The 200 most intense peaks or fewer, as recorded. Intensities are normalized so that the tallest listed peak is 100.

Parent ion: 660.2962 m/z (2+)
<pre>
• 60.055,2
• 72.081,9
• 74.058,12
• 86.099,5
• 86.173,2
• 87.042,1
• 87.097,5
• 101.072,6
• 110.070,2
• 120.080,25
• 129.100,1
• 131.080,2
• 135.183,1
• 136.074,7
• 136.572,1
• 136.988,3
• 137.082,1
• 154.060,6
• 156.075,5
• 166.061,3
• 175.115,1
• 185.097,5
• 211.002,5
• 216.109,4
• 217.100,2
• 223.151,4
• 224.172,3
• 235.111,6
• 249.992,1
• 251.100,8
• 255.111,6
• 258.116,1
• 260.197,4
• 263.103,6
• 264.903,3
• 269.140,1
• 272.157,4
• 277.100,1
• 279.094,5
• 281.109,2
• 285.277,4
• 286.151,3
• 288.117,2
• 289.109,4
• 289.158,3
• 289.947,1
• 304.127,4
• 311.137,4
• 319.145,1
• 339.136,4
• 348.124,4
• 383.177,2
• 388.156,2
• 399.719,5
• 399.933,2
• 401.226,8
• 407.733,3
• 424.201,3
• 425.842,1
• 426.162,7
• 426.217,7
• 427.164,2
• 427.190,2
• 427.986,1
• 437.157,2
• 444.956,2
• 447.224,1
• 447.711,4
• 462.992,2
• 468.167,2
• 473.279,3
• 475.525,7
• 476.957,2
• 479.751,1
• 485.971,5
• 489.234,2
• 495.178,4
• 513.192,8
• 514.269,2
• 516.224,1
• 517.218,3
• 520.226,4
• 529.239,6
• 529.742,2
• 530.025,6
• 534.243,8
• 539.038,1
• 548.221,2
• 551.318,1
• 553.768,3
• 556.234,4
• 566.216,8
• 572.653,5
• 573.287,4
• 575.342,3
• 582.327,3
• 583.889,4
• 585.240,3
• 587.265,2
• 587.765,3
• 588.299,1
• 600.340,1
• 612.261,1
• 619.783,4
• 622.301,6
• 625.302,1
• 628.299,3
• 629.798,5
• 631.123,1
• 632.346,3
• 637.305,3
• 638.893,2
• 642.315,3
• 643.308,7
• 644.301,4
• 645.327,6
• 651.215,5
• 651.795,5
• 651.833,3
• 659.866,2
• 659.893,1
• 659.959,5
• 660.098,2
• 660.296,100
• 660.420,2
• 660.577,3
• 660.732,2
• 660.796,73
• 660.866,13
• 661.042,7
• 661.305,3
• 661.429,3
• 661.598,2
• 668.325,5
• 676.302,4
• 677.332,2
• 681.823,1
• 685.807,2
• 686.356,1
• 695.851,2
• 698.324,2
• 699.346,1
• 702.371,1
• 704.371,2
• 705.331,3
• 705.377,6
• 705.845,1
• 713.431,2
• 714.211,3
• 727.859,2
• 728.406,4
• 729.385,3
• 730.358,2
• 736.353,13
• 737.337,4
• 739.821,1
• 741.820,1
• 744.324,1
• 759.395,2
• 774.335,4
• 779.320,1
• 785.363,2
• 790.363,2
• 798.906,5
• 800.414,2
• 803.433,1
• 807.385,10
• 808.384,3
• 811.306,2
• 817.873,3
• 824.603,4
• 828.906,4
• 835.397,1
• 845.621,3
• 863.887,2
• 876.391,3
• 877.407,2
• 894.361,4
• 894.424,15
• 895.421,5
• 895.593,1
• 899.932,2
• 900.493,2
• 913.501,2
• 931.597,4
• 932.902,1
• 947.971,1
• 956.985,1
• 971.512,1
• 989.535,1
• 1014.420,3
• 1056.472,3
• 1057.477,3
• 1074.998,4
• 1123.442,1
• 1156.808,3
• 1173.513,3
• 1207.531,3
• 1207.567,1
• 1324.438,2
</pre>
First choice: FDYSAYFHNR [99%]
Mods: none | Error: +3.6 ppm | Explained intensity: 19% | Cleavages seen: 8 of 9 | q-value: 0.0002 | Measured neutral mass: 1318.578 Da | Order not shown by the fragments: F1-D2
Annotation: 110.070 -> imm(H), 120.080 -> imm(F), 136.074 -> imm(Y), 175.115 -> y1, 235.111 -> a2, 263.103 -> b2, 289.158 -> y2, 426.162 -> b3, 426.217 -> y3, 427.164 -> b3 M+1, 447.711 -> y7^2, 495.178 -> b4-H2O, 513.192 -> b4, 529.239 -> y8^2, 529.742 -> y8^2 M+1, 566.216 -> b5-H2O, 573.287 -> y4, 736.353 -> y5, 790.363 -> y6-NH3, 807.385 -> y6, 808.384 -> y6 M+1, 876.391 -> y7-H2O, 894.361 -> b7, 894.424 -> y7, 895.421 -> y7 M+1, 1057.477 -> y8

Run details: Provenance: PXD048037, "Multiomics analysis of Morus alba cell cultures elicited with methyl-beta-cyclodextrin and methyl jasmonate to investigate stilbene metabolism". Sample species: Morus alba. Recorded for this sample: material: suspension culture cells; extract: total protein, phenol extraction, tryptic digest; time: 72 h. Cleavage enzyme: trypsin. Instrument: 6550 iFunnel Q-TOF LC/MS; fragmentation: CID.